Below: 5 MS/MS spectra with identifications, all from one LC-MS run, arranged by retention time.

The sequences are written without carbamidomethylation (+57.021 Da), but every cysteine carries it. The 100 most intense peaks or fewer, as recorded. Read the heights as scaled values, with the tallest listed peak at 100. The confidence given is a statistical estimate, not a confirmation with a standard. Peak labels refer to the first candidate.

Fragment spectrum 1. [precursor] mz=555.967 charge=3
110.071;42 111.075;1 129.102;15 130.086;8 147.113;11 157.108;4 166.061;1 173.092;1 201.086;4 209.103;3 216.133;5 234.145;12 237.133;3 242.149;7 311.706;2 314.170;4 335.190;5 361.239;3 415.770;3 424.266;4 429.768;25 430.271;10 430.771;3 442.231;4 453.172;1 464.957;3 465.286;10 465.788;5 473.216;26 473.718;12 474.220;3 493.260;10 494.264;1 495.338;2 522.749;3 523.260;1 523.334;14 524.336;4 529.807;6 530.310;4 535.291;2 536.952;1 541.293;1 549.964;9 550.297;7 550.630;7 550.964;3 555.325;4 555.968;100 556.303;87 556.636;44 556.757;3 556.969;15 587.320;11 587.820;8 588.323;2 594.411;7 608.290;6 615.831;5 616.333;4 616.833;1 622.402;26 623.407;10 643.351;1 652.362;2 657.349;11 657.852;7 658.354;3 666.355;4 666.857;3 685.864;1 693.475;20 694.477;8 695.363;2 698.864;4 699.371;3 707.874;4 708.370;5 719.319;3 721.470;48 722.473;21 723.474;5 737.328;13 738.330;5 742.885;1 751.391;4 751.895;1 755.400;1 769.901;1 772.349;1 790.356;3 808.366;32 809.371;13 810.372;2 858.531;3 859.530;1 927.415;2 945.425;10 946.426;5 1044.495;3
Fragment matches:
y(1): 147.11
y(2): 234.15
y(3): 335.19
y(5): 493.26
y(6): 608.29
y(7): 737.33
y(8): 808.37
y(9): 945.43
y(9)^2: 473.22
y(10): 1044.50
y(10)^2: 522.75
y(15)^2: 755.40
b(4): 424.27
b(5): 523.33
b(6): 622.40
b(6)^2: 311.71
b(7): 721.47
b(7)^2: 361.24
b(8): 858.53
b(8)^2: 429.77
b(9)^2: 465.29
b(10)^2: 529.81
b(11)^2: 587.32
b(12)^2: 615.83
b(13)^2: 666.36
y(1)-18: 129.10
y(1)-17: 130.09
y(2)-18: 216.13
y(7)-18: 719.32
y(8)-18: 790.36
y(9)-18: 927.42
b(2)-17: 237.13
b(13)-18^2: 657.35
b(14)-18^2: 707.87
b(14)-17^2: 708.37
b(15)-18^2: 751.39
a(5): 495.34
a(6): 594.41
a(7): 693.48
p-18^3: 549.96
p^3: 555.97
internal AE-28: 173.09
internal AE: 201.09
internal HA: 209.10
internal HAED: 453.17
immonium H: 110.07
immonium H M+1: 111.08
b(8)^2 M+1: 430.27
b(8)^2 M+2: 430.77
b(9)^2 M+1: 465.79
y(9)^2 M+1: 473.72
y(9)^2 M+2: 474.22
y(5) M+1: 494.26
b(5) M+1: 524.34
b(10)^2 M+1: 530.31
p-18^3 M+1: 550.30
p-18^3 M+2: 550.63
p-18^3 M+3: 550.96
p^3 M+1: 556.30
p^3 M+2: 556.64
p^3 M+3: 556.97
b(11)^2 M+1: 587.82
b(11)^2 M+2: 588.32
b(12)^2 M+1: 616.33
b(12)^2 M+2: 616.83
b(6) M+1: 623.41
b(13)-18^2 M+1: 657.85
b(13)-18^2 M+2: 658.35
b(13)^2 M+1: 666.86
a(7) M+1: 694.48
b(7) M+1: 722.47
b(7) M+2: 723.47
y(7) M+1: 738.33
b(15)-18^2 M+1: 751.90
y(8) M+1: 809.37
y(8) M+2: 810.37
b(8) M+1: 859.53
y(9) M+1: 946.43
Call: RPGLVVVHAEDGTTSK, confident, 99%
Chemical formula: C71H120N22O24 | Measured neutral mass: 1664.879 Da

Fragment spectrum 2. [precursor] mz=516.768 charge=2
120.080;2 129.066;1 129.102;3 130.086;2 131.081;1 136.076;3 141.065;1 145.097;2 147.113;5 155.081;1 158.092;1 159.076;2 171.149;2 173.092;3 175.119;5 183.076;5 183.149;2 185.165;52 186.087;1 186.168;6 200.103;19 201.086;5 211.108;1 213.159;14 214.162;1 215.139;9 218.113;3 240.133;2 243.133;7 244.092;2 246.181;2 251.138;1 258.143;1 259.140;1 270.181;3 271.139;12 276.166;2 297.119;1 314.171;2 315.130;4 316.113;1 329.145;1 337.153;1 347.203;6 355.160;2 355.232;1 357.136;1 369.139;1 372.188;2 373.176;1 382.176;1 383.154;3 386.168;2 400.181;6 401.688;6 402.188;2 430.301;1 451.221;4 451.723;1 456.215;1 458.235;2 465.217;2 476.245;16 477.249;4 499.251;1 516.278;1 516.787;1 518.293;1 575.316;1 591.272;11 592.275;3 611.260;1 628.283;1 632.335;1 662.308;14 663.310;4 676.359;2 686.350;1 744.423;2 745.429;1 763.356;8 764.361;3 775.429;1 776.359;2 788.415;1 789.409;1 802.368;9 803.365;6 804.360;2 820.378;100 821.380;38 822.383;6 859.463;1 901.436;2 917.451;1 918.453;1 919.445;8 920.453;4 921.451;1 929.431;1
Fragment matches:
y(1): 175.12
y(2): 276.17
y(3): 347.20
y(4): 476.25
y(5): 591.27
y(6): 662.31
y(7): 763.36
y(8): 820.38
y(9): 919.45
b(2): 213.16
b(3): 270.18
y(1)-17: 158.09
y(2)-17: 259.14
y(4)-18: 458.24
y(7)-18^2: 373.18
y(8)-18: 802.37
y(8)-18^2: 401.69
y(9)-18: 901.44
y(9)-18^2: 451.22
a(2): 185.17
internal GT-28: 131.08
internal GT-18: 141.07
internal TA-28: 145.10
internal TA-18: 155.08
internal GT: 159.08
internal TA: 173.09
internal EA-18: 183.08
internal EA: 201.09
internal VGT-18: 240.13
internal VGT: 258.14
internal ADE: 316.11
a(2) M+1: 186.17
b(2) M+1: 214.16
y(8)-18^2 M+1: 402.19
y(9)-18^2 M+1: 451.72
y(4) M+1: 477.25
y(5) M+1: 592.28
y(6) M+1: 663.31
y(7) M+1: 764.36
y(8)-18 M+1: 803.37
y(8) M+1: 821.38
y(8) M+2: 822.38
y(9) M+1: 920.45
y(9) M+2: 921.45
Call: LVGTADEATR, confident, 99%
Chemical formula: C42H73N13O17 | Measured neutral mass: 1031.521 Da

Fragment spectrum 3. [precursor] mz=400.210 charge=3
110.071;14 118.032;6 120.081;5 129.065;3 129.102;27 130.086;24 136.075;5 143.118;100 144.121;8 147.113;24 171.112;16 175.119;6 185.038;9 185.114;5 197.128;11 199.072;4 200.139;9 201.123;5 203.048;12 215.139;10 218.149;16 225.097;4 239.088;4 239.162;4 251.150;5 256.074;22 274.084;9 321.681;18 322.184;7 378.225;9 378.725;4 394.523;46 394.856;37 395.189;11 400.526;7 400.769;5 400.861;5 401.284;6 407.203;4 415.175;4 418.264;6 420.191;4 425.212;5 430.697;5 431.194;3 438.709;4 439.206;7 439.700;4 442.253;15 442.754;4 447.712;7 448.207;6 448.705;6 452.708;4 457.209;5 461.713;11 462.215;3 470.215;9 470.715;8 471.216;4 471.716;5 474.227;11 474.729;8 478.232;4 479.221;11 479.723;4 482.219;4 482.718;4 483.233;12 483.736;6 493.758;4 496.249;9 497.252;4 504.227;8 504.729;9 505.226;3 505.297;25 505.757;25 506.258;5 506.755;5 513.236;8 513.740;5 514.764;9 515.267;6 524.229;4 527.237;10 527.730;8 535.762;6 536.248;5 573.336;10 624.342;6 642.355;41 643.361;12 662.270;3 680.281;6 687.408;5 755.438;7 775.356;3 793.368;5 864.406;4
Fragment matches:
y(1): 147.11
y(2): 218.15
y(4): 418.26
y(5): 505.30
y(6): 642.36
y(6)^2: 321.68
y(7): 755.44
y(7)^2: 378.23
y(9)^2: 442.25
y(1)-18: 129.10
y(1)-17: 130.09
y(2)-18: 200.14
y(2)-17: 201.12
y(6)-18: 624.34
internal AIH: 322.18
internal IHSS: 425.21
immonium H: 110.07
y(7)^2 M+1: 378.73
y(9)^2 M+1: 442.75
y(6) M+1: 643.36
Call: (ac)-LCGAIHSSIAK, probable, 90%
Chemical formula: C51H87N15O16S | Measured neutral mass: 1197.608 Da

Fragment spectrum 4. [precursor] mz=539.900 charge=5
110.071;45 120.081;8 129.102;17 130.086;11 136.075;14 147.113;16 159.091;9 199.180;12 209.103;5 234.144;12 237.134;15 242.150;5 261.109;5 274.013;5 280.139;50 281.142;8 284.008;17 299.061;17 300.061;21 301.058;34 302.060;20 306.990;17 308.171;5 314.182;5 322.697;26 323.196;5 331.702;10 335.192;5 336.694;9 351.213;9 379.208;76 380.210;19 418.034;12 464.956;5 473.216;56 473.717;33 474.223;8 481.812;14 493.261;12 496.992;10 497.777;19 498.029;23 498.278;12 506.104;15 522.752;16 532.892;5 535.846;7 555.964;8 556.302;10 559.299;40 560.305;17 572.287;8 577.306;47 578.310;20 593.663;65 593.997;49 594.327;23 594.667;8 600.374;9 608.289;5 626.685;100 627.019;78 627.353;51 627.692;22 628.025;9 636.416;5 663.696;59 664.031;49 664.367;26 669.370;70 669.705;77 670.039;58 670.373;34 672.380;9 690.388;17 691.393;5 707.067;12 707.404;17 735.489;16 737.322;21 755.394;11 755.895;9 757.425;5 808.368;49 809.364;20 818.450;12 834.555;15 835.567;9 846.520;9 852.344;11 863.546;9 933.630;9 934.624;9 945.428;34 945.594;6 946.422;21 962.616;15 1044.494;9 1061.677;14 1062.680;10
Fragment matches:
y(1): 147.11
y(2): 234.14
y(3): 335.19
y(5): 493.26
y(6): 608.29
y(7): 737.32
y(8): 808.37
y(9): 945.43
y(9)^2: 473.22
y(10): 1044.49
y(10)^2: 522.75
y(11)^2: 572.29
y(15)^2: 755.39
y(16)^3: 555.96
y(17)^3: 593.66
y(18)^3: 626.69
y(19)^3: 669.37
y(20)^3: 707.07
b(3): 280.14
b(4): 379.21
b(6): 577.31
b(7): 690.39
b(8): 818.45
y(1)-18: 129.10
y(1)-17: 130.09
y(3)-18^2: 159.09
b(6)-18: 559.30
b(7)-18: 672.38
b(7)-18^2: 336.69
a(4): 351.21
internal AH: 209.10
internal HV: 237.13
internal LQ: 242.15
internal AHV: 308.17
immonium H: 110.07
b(3) M+1: 281.14
b(4) M+1: 380.21
y(9)^2 M+1: 473.72
y(9)^2 M+2: 474.22
y(16)^3 M+1: 556.30
b(6)-18 M+1: 560.31
b(6) M+1: 578.31
y(17)^3 M+1: 594.00
y(17)^3 M+2: 594.33
y(17)^3 M+3: 594.67
y(18)^3 M+1: 627.02
y(18)^3 M+2: 627.35
y(18)^3 M+3: 627.69
y(19)^3 M+1: 669.71
y(19)^3 M+2: 670.04
y(19)^3 M+3: 670.37
b(7) M+1: 691.39
y(20)^3 M+1: 707.40
y(15)^2 M+1: 755.90
y(8) M+1: 809.36
Call: AAHVPTLQVLRPGLVVVHAEDGTTSK, probable, 90%
Chemical formula: C119H199N35O36 | Measured neutral mass: 2694.464 Da

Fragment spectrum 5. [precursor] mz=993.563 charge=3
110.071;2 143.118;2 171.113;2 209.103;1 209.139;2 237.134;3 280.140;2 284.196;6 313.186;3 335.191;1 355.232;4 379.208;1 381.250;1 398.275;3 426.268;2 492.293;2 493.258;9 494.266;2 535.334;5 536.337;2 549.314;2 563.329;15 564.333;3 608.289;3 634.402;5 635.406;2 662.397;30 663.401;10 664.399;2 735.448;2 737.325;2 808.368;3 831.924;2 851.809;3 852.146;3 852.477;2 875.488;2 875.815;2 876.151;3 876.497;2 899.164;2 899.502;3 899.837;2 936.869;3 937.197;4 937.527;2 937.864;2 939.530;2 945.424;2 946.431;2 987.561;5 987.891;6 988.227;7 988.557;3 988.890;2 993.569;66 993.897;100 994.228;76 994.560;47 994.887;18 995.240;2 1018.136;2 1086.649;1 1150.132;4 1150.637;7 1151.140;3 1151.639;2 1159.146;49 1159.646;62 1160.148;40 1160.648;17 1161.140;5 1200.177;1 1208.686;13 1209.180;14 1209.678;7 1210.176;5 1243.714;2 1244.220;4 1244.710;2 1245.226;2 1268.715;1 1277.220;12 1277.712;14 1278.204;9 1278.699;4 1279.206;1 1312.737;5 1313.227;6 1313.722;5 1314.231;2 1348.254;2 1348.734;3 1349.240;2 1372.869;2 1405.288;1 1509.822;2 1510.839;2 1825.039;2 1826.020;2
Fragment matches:
y(3): 335.19
y(5): 493.26
y(6): 608.29
y(7): 737.33
y(8): 808.37
y(9): 945.42
y(22)^2: 1159.15
y(23)^2: 1208.69
y(24)^2: 1277.22
y(25)^2: 1312.74
y(26)^2: 1348.25
y(26)^3: 899.16
b(2): 171.11
b(3): 284.20
b(4): 355.23
b(5): 426.27
b(6): 563.33
b(7): 662.40
b(14)^2: 735.45
b(24)^2: 1243.71
y(22)-18^2: 1150.13
y(22)-17^2: 1150.64
y(23)-17^2: 1200.18
y(24)-17^2: 1268.72
a(2): 143.12
a(5): 398.28
a(6): 535.33
a(7): 634.40
p-18^3: 987.56
p^3: 993.57
internal AH: 209.10
internal HV-28: 209.14
internal HV: 237.13
internal AAH: 280.14
internal AAHV: 379.21
immonium H: 110.07
y(5) M+1: 494.27
a(6) M+1: 536.34
b(6) M+1: 564.33
a(7) M+1: 635.41
b(7) M+1: 663.40
b(7) M+2: 664.40
y(26)^3 M+1: 899.50
y(26)^3 M+2: 899.84
y(9) M+1: 946.43
p-18^3 M+1: 987.89
p-18^3 M+2: 988.23
p-18^3 M+3: 988.56
p^3 M+1: 993.90
p^3 M+2: 994.23
p^3 M+3: 994.56
y(22)-17^2 M+1: 1151.14
y(22)-17^2 M+2: 1151.64
y(22)^2 M+1: 1159.65
y(22)^2 M+2: 1160.15
y(22)^2 M+3: 1160.65
y(23)^2 M+1: 1209.18
y(23)^2 M+2: 1209.68
y(23)^2 M+3: 1210.18
b(24)^2 M+1: 1244.22
y(24)^2 M+1: 1277.71
y(24)^2 M+2: 1278.20
y(24)^2 M+3: 1278.70
Call: GILAAHVPTLQVLRPGLVVVHAEDGTTSK, confident, 99%
Chemical formula: C133H224N38O39 | Measured neutral mass: 2977.667 Da

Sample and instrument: The sample material stems from Homo sapiens. Precursors were fragmented using HCD.